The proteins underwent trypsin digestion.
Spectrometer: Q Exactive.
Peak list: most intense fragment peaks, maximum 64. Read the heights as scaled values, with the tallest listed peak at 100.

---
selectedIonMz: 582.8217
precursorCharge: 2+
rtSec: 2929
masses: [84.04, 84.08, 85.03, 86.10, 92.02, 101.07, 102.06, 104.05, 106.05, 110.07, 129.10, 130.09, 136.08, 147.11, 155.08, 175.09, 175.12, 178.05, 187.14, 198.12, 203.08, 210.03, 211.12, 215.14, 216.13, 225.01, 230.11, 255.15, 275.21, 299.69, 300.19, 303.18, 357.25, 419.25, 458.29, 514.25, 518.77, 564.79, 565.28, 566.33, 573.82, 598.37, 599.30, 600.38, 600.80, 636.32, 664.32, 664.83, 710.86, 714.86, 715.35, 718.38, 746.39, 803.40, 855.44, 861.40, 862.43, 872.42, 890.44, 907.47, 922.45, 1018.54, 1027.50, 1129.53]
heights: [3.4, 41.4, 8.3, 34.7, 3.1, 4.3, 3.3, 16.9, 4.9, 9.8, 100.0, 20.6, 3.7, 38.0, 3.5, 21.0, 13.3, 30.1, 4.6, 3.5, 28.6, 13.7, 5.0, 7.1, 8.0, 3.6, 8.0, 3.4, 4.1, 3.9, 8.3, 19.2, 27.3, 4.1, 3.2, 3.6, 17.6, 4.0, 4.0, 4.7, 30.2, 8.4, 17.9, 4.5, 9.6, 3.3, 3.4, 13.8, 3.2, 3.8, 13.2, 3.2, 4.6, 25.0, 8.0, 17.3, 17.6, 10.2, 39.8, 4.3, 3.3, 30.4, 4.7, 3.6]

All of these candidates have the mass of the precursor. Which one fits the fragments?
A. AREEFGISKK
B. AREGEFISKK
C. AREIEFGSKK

Answer: C
Compare the matched b and y ions: 5 for A, 5 for B and 8 for C.

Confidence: high
Peaks accounted for: imm. E-H2O at 84.04, imm. K-NH3 at 84.08, imm. L/I at 86.10, imm. E at 102.06, y1-H2O at 129.10, y1-NH3 at 130.09, y1 at 147.11, b2-NH3 at 211.12, y2 at 275.21, y4 at 419.25, y5 at 566.33, prec-H2O^2 at 573.82, a6 at 718.38, b6 at 746.39, b7 at 803.40, b8-H2O at 872.42, b8 at 890.44, b9 at 1018.54